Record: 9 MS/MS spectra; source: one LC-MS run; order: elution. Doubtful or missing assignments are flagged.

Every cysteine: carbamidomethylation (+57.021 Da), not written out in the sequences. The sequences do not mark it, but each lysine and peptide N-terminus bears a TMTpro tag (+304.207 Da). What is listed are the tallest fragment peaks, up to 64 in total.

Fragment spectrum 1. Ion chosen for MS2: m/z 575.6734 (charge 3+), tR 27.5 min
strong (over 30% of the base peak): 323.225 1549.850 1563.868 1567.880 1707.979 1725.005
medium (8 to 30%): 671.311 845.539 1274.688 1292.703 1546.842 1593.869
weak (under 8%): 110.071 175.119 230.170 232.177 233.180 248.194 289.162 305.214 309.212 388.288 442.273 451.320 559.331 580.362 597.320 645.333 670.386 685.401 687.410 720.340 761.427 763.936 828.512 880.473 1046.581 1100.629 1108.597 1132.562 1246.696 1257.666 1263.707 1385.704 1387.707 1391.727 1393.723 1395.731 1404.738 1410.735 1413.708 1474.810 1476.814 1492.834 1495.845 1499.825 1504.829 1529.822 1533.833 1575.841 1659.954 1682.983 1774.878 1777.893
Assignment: RRPGGW[+31.9898]VEK
ID confidence: 0.40
Neutral mass: 1723.998 Da
Annotated peaks: 305.214 cleaved tag, 309.212 b2++, 451.320 y1+, 580.362 y2+, 828.512 b5+, 880.473 y4-NH3+, 1046.581 b6+, 1108.597 y7+, 1246.696 y8-H2O+, 1257.666 b8-NH3+, 1274.688 b8+, 1725.005 prec+

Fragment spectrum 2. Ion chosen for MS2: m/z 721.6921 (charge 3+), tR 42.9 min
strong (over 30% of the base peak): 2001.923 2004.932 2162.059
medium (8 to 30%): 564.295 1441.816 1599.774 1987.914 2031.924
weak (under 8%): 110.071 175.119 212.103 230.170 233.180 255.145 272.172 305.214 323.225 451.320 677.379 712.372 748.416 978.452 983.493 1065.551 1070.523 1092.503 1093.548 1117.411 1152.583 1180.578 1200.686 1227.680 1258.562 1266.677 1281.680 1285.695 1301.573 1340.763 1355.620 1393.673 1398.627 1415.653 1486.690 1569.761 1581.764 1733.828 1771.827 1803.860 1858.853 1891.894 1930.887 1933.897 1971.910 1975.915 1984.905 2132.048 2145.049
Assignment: SGDLAPPESPSSPGQASPR with a sodium ion in place of a proton (+21.982 Da); the site is not settled
ID confidence: 0.90
Neutral mass: 2162.054 Da
Annotated peaks: 175.119 y1+, 255.145 y2-NH3+, 272.172 y2+, 305.214 cleaved tag, 564.295 b3+, 677.379 b4+, 712.372 y7+, 748.416 b5+, 983.493 y10+, 1065.551 a8+, 1070.523 y11+, 1093.548 b8+, 1152.583 a9+, 1180.578 b9+, 1301.573 y13-NH3+, 1398.627 y14-NH3+, 1415.653 y14+, 1486.690 y15+, 1581.764 y16-H2O+, 1599.774 y16+, 1733.828 b15+, 1771.827 y18+, 1891.894 b17+, 1971.910 b18-NH3+

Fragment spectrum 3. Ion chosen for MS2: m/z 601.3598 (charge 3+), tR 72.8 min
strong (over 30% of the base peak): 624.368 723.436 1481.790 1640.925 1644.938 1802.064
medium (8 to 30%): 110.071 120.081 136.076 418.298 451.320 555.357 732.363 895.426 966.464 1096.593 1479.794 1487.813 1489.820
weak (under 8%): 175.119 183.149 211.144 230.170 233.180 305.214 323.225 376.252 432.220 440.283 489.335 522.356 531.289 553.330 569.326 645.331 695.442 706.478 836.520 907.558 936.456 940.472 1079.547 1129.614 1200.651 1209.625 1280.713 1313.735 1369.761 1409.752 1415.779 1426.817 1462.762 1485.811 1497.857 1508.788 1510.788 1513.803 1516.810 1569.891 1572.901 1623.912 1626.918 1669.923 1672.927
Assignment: ALIASAGADALAK and a sodium ion in place of a proton (+21.982 Da), position not fixed by the fragments
ID confidence: 0.40
Neutral mass: 1801.058 Da
Annotated peaks: 305.214 cleaved tag, 376.252 b1+, 451.320 y1+, 489.335 b2+, 522.356 y2+, 706.478 y4+, 1096.593 b9+, 1129.614 y9+, 1200.651 y10+, 1280.713 b11+, 1313.735 y11+, 1426.817 y12+, 1802.064 prec+

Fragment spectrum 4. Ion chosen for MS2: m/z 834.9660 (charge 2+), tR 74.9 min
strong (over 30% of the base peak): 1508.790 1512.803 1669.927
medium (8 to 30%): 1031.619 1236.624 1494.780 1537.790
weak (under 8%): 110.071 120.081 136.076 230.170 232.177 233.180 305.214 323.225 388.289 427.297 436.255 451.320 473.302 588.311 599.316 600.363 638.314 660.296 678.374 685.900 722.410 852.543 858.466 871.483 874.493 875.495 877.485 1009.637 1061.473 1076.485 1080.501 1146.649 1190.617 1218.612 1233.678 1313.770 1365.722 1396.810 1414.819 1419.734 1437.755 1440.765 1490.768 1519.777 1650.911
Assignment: MSDGLFLQK, carrying a sodium ion in place of a proton (+21.982 Da) at an undetermined site
ID confidence: 0.40
Neutral mass: 1667.917 Da
Annotated peaks: 120.081 immonium F, 305.214 cleaved tag, 436.255 b1+, 451.320 y1+, 660.296 b3+, 1009.637 y6+, 1146.649 y7+, 1190.617 a8+, 1218.612 b8+, 1233.678 y8+

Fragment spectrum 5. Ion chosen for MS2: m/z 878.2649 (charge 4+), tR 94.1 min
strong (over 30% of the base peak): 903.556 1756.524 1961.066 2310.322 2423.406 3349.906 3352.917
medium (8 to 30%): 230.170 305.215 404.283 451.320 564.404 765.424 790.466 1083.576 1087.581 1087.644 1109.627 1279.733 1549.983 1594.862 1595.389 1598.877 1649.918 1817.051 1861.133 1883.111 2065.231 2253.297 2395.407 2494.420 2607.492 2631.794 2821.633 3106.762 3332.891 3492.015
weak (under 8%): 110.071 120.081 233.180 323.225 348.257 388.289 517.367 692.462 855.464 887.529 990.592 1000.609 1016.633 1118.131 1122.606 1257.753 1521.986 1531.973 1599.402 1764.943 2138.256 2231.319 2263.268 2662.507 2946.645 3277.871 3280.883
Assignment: VLGDTLLTKPVDIAADGLPSPNQLK plus a sodium ion in place of a proton (+21.982 Da), site not determined
ID confidence: 0.90
Neutral mass: 3509.030 Da
Annotated peaks: 305.215 cleaved tag, 404.283 b1+, 451.320 y1+, 517.367 b2+, 564.404 y2+, 692.462 y3+, 790.466 b5+, 903.556 b6+, 990.592 y6+, 1016.633 b7+, 1087.644 y7+, 1257.753 y9+, 1521.986 a9+, 1531.973 b9-H2O+, 1549.983 b9+, 1649.918 y13+, 1764.943 y14+, 1861.133 b12+, 1961.066 y16+, 2253.297 b16+, 2310.322 b17+, 2395.407 a18+, 2423.406 b18+, 2494.420 y18+, 2607.492 b20+, 2821.633 y21+, 2946.645 b23+, 3106.762 y24+

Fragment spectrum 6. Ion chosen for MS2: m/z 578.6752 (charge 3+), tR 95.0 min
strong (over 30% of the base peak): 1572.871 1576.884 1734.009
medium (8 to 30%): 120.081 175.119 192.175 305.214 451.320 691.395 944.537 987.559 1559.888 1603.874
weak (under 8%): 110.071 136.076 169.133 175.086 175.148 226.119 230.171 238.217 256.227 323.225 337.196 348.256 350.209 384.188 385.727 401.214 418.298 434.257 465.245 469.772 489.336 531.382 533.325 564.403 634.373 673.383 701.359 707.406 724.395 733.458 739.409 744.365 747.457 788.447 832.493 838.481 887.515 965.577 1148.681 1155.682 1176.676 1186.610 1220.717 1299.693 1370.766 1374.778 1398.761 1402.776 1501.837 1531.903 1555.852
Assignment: LISELLPQIPER with a sodium ion in place of a proton (+21.982 Da) (unlocalised)
ID confidence: 0.40
Neutral mass: 1733.004 Da
Annotated peaks: 175.119 y1+, 305.214 cleaved tag, 384.188 y3-NH3+, 401.214 y3+, 418.298 b1+, 531.382 b2+, 739.409 y6+, 965.577 y8+, 1186.610 y10-NH3+, 1220.717 b8+, 1299.693 y11-NH3+, 1531.903 a11+, 1559.888 b11+, 1734.009 prec+

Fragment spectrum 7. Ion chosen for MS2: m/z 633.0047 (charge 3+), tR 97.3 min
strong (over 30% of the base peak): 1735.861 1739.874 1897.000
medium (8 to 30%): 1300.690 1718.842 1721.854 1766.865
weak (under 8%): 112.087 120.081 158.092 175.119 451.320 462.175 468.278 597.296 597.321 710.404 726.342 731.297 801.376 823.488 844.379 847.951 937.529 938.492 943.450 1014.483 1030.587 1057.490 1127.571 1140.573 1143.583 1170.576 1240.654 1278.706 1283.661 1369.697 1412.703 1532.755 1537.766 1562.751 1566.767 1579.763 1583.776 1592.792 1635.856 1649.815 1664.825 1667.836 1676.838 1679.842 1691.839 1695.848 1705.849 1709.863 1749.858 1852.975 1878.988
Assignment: none found
Neutral mass: 1895.992 Da

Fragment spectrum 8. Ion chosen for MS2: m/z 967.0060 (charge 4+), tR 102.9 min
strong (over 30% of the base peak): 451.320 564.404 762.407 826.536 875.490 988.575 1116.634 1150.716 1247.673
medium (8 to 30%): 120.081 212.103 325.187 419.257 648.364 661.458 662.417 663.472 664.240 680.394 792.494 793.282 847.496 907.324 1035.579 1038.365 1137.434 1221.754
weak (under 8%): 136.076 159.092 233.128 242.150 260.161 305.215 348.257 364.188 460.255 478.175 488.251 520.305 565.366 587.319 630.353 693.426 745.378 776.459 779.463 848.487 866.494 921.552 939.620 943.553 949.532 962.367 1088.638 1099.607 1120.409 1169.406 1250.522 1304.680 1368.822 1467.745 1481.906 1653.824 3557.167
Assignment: NTQNLIQMPYGCGEQN[+0.9840]MVLFAPNIYVLK
ID confidence: 0.65
Alternative assignments: NTQNLIQMPYGCGEQ[+0.9840]NMVLFAPNIYVLK 0.15; NTQNLIQMPYGCGEQNMVLFAPNIYVLK picked at isotope +1 0.10
A deamidated peptide is hard to tell from a heavier isotope of the unmodified one.
Neutral mass: 3863.995 Da
Annotated peaks (best match): 120.081 immonium F, 136.076 immonium Y, 212.103 internal PN, 242.150 internal IQ, 305.215 cleaved tag, 325.187 internal PNI, 419.257 b1+, 451.320 y1+, 478.175 internal PYGC, 488.251 internal PNIY, 520.305 b2+, 564.404 y2+, 587.319 internal PNIYV, 630.353 b3-H2O+, 648.364 b3+, 663.472 y3+, 664.240 internal PYGCGE, 745.378 b4-NH3+, 762.407 b4+, 826.536 y4+, 847.496 a5+, 875.490 b5+, 939.620 y5+, 988.575 b6+, 1088.638 a7+, 1099.607 b7-NH3+, 1116.634 b7+, 1150.716 y7+, 1221.754 y8+, 1247.673 b8+, 1368.822 y9+, 1481.906 y10+

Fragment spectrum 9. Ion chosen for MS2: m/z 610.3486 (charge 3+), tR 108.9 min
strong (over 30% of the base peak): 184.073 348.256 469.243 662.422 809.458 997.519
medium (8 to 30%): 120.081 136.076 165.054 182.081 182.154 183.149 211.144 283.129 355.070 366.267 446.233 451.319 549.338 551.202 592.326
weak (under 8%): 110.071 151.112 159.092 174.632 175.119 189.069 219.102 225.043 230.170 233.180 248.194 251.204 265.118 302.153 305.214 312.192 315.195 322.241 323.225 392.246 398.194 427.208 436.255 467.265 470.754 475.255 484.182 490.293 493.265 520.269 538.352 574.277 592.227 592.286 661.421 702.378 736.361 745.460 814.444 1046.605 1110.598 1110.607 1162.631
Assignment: MLLM[+15.9949]MGLLLPLTY
ID confidence: 0.99
Error: +0.1 ppm
Share of listed intensity explained: 34%
Bonds covered: 9 of 12
Neutral mass: 1828.024 Da
Annotated peaks: 136.076 immonium Y, 182.081 y1+, 265.118 y2-H2O+, 283.129 y2+, 302.153 internal MGL, 305.214 cleaved tag, 312.192 internal PLT, 436.255 b1+, 475.255 y4-H2O+, 493.265 y4+, 549.338 b2+, 662.422 b3+, 745.460 b4-CH4SO+, 809.458 b4+, 997.519 b6+, 1046.605 b7-CH4SO+, 1110.607 b7+

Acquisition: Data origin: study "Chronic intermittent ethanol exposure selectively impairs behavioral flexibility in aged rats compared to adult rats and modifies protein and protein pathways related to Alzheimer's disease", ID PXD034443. The sample analysed here came from Rattus norvegicus. Sample conditions: material: hippocampus; time: aged (70 weeks old at start); tmt mix: ethanol gavage and water gavage rats; fraction: 12. The proteins underwent trypsin digestion. Instrument of acquisition: Q Exactive HF.